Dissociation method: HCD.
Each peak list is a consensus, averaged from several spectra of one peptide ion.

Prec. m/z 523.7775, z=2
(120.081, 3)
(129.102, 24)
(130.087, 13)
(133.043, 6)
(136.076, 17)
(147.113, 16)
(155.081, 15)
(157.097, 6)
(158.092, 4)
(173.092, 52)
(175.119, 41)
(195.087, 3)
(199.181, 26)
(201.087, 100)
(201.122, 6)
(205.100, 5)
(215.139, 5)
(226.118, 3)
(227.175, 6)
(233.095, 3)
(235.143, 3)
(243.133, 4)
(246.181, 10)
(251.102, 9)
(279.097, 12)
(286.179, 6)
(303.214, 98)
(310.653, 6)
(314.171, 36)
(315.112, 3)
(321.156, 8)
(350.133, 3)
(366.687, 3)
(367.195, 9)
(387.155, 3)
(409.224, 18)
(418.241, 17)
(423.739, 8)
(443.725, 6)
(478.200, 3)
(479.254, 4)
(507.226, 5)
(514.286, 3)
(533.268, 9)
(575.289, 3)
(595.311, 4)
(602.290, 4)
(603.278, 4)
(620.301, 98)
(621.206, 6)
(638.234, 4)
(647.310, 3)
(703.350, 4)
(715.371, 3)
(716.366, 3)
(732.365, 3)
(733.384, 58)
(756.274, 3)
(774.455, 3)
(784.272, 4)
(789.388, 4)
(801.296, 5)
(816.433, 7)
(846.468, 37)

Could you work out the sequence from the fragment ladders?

The precursor ion (m/z 523.7775, charge 2+) has a neutral mass of 1045.540 Da.

y series, C-terminal end first, starting from the mass of water plus a proton (19.018):
y1 175.119: +156.101 = R
y2 303.214: +128.095 = K
y3 418.241: +115.027 = D
y4 533.268: +115.027 = D
y5 620.301: +87.033 = S
y6 733.384: +113.083 = L/I
y7 846.468: +113.084 = L/I
The last y ion falls 200.08 short of MH+, which corresponds to a gap that fits A + E, or C + P (order open)

b ions: N-terminus first, starting mass one proton (1.007):
b2 201.087: +200.080 = a gap that fits A + E, or C + P (order open)
b3 314.171: +113.084 = L/I
b5 514.286: +200.115 = a gap that fits L/I + S, or T + V (order open)

So far the sequence reads <gap 200.080>LLSDDKR, with masses in place of the unread parts. Any L could be I.

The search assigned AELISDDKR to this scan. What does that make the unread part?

The gap of 200.080 is AE, calculated 200.080.
Calculated mass 1045.540 Da; observed 1045.540 Da.

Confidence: confident
What each peak is: 158.092 [y1-NH3], 173.092 [a2], 175.119 [y1], 199.181 [int. LI-CO], 201.087 [b2], 201.122 [int. IS], 215.139 [int. EL-CO], 227.175 [int. LI], 243.133 [int. EL], 286.179 [a3], 303.214 [y2], 310.653 [y5 2+], 314.171 [b3], 367.195 [y6 2+], 418.241 [y3], 423.739 [y7 2+], 479.254 [y8-H2O 2+], 514.286 [b5], 533.268 [y4], 602.290 [y5-H2O], 603.278 [y5-NH3], 620.301 [y5], 715.371 [y6-H2O], 716.366 [y6-H2O isotope], 733.384 [y6], 846.468 [y7]